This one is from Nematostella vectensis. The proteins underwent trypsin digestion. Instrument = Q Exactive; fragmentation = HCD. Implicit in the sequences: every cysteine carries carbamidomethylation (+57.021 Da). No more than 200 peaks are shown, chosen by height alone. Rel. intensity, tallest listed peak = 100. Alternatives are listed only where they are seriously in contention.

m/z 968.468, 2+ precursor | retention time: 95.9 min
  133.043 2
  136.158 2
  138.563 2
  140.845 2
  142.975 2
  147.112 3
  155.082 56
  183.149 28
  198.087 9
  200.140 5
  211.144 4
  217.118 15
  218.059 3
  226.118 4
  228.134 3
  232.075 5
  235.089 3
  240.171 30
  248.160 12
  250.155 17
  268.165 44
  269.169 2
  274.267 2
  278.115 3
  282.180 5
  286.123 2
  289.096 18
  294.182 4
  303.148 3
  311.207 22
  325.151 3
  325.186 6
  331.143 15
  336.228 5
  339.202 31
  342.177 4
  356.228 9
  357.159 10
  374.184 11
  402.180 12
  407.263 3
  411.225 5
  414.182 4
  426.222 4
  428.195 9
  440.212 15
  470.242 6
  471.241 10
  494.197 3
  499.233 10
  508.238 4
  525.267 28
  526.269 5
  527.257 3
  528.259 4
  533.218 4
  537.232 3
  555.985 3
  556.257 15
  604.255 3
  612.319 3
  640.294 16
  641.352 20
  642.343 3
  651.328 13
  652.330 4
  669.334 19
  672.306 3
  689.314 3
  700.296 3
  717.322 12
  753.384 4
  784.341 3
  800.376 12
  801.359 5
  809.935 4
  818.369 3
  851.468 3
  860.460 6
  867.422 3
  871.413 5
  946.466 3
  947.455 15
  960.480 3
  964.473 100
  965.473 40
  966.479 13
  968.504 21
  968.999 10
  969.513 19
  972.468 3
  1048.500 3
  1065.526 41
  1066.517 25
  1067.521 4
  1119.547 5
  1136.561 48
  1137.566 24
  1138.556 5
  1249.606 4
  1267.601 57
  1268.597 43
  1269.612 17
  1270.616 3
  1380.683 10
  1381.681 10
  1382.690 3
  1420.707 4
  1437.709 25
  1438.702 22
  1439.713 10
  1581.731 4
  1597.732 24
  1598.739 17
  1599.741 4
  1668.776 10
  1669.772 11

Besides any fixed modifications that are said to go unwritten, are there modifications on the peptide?
No modification to report.

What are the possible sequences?
GPIACGIMATPNLDNYTK (prob. 99%)

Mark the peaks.
y1 +K 147.112; y2 +T 248.160; y3 +Y 411.225; y4 +N 525.267; y5 +D 640.294; y6 +L 753.384; y7 +N 867.422; y8 +P 964.473; y9 +T 1065.526; y10 +A 1136.561; y11 +M 1267.601; y12 +I 1380.683; y13 +G 1437.709; y14 +C 1597.732; y15 +A 1668.776; b2 +GP 155.082; b3 +I 268.165; b4 +A 339.202; b5 +C 499.233; b6 +G 556.257; b7 +I 669.334; b8 +M 800.376; b9 +A 871.413; b10 +T 972.468; y4-NH3 508.238; y8-H2O 946.466; y8-NH3 947.455; y9-NH3 1048.500; y10-NH3 1119.547; b3-H2O 250.155; b7-H2O 651.328; a3 240.171; a4 311.207; a5 471.241; a6 528.259; int(PI-CO) 183.149; int(NL-CO) 200.140; int(PI) 211.144; int(CG) 218.059; int(NL) 228.134; int(AC) 232.075; int(NY) 278.115; int(PIA) 282.180; int(ACG) 289.096; int(PNL) 325.186; int(CGI) 331.143; int(IACG) 402.180; int(PNLD) 440.212; int(PIACGI) 612.319; int(PNLDNY) 717.322; imm. C(cam) 133.043; b3 isotope 269.169; y4 isotope 526.269; b7-H2O isotope 652.330; y8 isotope 965.473; y8 2nd isotope 966.479; y10 isotope 1137.566; y11 isotope 1268.597; y11 2nd isotope 1269.612; y11 3rd isotope 1270.616; y12 isotope 1381.681; y12 2nd isotope 1382.690; y13 isotope 1438.702; y13 2nd isotope 1439.713; y14 isotope 1598.739; y14 2nd isotope 1599.741; y15 isotope 1669.772

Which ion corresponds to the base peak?
m/z 964.473 is assigned as y8, that is, the last 8 residues (PNLDNYTK), charge 1+.

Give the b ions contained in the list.
b2, b3, b4, b5, b6, b7, b8, b9 and b10.